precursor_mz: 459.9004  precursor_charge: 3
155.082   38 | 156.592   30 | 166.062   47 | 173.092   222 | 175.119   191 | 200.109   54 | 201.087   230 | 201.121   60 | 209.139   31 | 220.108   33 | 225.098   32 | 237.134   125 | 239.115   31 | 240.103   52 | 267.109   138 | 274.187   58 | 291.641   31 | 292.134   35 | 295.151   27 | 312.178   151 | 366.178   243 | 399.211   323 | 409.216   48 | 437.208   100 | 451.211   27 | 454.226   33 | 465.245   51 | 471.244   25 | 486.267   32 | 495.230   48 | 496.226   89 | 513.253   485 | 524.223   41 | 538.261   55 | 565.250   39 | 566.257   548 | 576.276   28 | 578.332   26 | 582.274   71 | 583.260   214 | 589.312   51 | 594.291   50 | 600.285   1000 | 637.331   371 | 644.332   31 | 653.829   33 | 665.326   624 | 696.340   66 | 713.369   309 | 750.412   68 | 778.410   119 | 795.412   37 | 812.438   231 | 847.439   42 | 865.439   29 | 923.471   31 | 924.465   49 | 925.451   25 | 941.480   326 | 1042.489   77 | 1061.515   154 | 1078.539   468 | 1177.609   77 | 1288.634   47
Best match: AEVHEVLSNSHR, probability 99%
Chemical formula: C57H92N20O20 | Theoretical neutral mass: 1376.6797 Da | Share of listed intensity explained: 89% | Bonds covered: 11 of 11 | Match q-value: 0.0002 | Protein match: Plexin domain-containing protein 2 (LOC113503654, A0A7E5WMB2) | Protein positions: 189-200 | Protein's organism: Trichoplusia ni | Order taken from the database: none
Assignments: y5 at 600.29, b6 at 665.33, b5 at 566.26, y4 at 513.25, y9 at 1078.54, a6 at 637.33, y8 at 941.48, y3 at 399.21, y6 at 713.37, EVH internal at 366.18, y7 at 812.44, b2 at 201.09, a2 at 173.09, y5-NH3 at 583.26, y1 at 175.12, y9-NH3 at 1061.52, y2 at 312.18, HE internal at 267.11, VH internal at 237.13, b7 at 778.41, y4-NH3 at 496.23, y10 at 1177.61, y5-H2O at 582.27, a7 at 750.41, y6-NH3 at 696.34, a5 at 538.26, y3++ at 200.11, y10++ at 589.31, VHEV internal at 465.25, y11-H2O at 1288.63, b8-H2O at 847.44, y7-NH3 at 795.41, y5-NH3++ at 292.13, prec-NH3+++ at 454.23, y11++ at 653.83, SH internal at 225.10, y5-H2O++ at 291.64, y8-H2O at 923.47, HE-CO internal at 239.12, VH-CO internal at 209.14, y2++ at 156.59, b8 at 865.44, y2-NH3 at 295.15, y8++ at 471.24

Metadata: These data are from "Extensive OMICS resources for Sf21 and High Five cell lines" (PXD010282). Species in the dataset: Spodoptera frugiperda and Trichoplusia ni. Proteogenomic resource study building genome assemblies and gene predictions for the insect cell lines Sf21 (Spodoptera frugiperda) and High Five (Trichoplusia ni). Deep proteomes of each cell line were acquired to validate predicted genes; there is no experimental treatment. The sample: strain: High Five; material: cells; extract: tryptic peptides, high pH reversed-phase prefractionated; method: MaxQuant Andromeda peak list, HCD FTMS. Proteolysis was carried out with trypsin. Fragments with a clear isotope pattern were recalculated as singly charged ions.